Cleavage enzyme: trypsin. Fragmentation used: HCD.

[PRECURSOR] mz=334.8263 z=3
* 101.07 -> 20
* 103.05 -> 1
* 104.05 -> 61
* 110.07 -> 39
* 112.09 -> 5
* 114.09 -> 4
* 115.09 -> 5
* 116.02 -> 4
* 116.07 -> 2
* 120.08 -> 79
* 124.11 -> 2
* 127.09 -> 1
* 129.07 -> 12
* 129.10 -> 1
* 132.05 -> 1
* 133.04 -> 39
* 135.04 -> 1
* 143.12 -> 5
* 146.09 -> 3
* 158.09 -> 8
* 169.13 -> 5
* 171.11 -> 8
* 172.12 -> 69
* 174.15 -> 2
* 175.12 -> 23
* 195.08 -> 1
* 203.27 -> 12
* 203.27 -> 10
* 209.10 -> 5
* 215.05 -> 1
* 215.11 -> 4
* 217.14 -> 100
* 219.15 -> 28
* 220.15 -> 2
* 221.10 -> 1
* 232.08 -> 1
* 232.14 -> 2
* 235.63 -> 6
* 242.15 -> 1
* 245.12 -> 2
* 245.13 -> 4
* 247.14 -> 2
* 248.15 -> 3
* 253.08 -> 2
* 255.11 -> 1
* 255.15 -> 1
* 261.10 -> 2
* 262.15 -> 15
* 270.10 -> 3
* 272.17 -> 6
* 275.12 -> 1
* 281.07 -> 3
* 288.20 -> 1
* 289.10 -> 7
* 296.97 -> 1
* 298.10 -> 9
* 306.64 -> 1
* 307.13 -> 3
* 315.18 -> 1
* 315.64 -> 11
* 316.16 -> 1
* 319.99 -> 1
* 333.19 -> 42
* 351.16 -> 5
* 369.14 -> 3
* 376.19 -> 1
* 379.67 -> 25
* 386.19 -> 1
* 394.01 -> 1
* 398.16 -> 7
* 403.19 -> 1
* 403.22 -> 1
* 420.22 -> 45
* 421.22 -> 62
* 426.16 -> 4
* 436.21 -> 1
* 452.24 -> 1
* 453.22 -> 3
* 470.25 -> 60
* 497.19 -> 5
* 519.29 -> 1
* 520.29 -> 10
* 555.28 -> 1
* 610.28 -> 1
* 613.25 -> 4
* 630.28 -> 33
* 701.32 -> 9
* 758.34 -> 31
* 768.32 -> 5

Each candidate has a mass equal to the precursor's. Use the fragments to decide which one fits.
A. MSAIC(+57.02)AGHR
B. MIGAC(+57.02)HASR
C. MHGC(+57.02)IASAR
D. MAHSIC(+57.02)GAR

Answer: B, MIGAC(+57.02)HASR.

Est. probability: 0.99
Marked peaks: 101.07 GA-CO internal, 104.05 Imm-M, 110.07 Imm-H, 112.09 Imm-R-NH3, 129.07 GA internal, 133.04 Imm-C(cam), 143.12 IG-CO internal, 158.09 y1-NH3+, 171.11 IG internal, 175.12 y1+, 209.10 HA internal, 217.14 a2+, 232.08 AC(+57.02) internal, 235.63 y4++, 242.15 IGA internal, 245.12 y2-NH3+, 245.13 b2+, 262.15 y2+, 270.10 C(+57.02)H-CO internal, 289.10 GAC(+57.02) internal, 298.10 C(+57.02)H internal, 306.64 y5-H2O++, 307.13 y5-NH3++, 315.18 y3-H2O+, 315.64 y5++, 316.16 y3-NH3+, 333.19 y3+, 351.16 y6++, 369.14 AC(+57.02)H internal, 379.67 y7++, 426.16 GAC(+57.02)H internal, 436.21 y8++, 452.24 y4-H2O+, 453.22 y4-NH3+, 470.25 y4+, 613.25 y5-NH3+, 630.28 y5+, 701.32 y6+, 758.34 y7+